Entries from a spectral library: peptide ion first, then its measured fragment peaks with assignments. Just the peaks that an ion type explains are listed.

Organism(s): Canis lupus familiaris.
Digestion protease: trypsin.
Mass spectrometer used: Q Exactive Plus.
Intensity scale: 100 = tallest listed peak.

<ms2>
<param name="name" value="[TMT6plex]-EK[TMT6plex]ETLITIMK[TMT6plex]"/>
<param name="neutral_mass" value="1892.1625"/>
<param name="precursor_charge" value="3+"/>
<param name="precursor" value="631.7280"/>
<mz_array>102.055 230.170 359.214 376.276 423.260 473.785 507.315 516.328 530.326 586.870 588.357 620.404 625.724 628.388 637.392 684.932 721.449 834.531 1059.646</mz_array>
<intensity_array>8.46 100.00 4.81 61.41 11.06 33.98 33.51 30.52 37.76 23.87 5.93 13.29 7.26 17.55 19.24 5.04 32.10 10.23 4.92</intensity_array>
<annotation>"immonium E" "whole tag" "b1" "y1" "b3 2+" "b4 2+" "y2" "y7-NH3 2+" "b5 2+" "b6 2+" "internal-K[TMT6plex]ET" "y3" "prec-H2O 3+" "b7-H2O 2+" "b7 2+" "b8-H2O 2+" "y4" "y5" "b5"</annotation>
</ms2>
Confidence: 99%